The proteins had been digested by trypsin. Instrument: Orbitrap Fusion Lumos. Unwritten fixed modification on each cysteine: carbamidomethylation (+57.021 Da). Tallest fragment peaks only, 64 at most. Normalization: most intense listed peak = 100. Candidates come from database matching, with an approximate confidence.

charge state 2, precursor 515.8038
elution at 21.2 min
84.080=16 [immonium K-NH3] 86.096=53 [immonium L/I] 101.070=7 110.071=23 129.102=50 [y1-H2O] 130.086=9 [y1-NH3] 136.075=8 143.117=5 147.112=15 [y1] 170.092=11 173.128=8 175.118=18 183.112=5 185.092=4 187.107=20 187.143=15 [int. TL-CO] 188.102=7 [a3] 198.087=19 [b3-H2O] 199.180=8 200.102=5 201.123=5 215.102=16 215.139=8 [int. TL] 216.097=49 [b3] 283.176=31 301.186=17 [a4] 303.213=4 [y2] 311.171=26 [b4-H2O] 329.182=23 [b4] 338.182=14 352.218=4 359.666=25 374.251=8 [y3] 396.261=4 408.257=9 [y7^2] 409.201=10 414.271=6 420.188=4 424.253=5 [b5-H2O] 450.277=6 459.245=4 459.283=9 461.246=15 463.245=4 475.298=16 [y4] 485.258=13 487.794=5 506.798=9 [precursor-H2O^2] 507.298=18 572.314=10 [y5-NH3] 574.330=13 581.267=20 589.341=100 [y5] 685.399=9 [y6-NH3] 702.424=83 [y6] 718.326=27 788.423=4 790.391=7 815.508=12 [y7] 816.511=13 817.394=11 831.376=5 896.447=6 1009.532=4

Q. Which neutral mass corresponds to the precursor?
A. Result 1029.593 Da; calc: (m/z − 1.00728) × 2.

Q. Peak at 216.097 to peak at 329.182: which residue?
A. The spacing comes out at 113.085. That corresponds to leucine or isoleucine (L/I), residue mass 113.084.

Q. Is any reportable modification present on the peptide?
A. None to report.

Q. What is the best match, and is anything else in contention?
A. GGTLINTARK (confidence 99%)

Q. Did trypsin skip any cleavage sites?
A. Yes: after R9 (1 in all).

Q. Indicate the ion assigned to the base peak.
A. Assignment for m/z 589.341: y5, i.e. the last 5 residues (NTARK), charge 1+.